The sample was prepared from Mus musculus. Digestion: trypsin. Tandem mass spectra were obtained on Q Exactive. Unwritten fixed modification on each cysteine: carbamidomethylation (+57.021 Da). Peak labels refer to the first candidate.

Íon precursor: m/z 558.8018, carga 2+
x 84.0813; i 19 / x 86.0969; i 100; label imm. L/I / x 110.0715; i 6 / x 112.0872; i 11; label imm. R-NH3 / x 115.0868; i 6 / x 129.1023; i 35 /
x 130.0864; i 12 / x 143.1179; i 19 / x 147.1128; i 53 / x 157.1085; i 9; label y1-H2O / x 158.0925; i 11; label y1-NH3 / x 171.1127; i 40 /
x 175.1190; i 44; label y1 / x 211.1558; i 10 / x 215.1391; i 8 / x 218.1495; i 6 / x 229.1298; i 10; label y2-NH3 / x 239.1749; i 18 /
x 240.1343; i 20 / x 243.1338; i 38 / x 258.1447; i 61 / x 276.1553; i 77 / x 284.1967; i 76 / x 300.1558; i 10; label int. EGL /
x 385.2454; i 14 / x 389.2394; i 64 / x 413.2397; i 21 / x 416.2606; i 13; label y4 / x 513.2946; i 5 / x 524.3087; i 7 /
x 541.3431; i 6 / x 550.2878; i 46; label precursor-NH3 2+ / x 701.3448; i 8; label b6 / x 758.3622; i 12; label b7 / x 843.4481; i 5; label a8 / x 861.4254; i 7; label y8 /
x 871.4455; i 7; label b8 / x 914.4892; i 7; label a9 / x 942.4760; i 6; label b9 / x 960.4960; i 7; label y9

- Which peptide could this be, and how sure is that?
  RVCVGEGLAR [99%]

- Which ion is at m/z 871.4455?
  The m/z 871.4455 peak is b8, meaning the first 8 residues (RVCVGEGL), charge 1+.

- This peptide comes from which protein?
  Cytochrome P450 2E1 (Cyp2e1, Q05421), residues 435 to 444.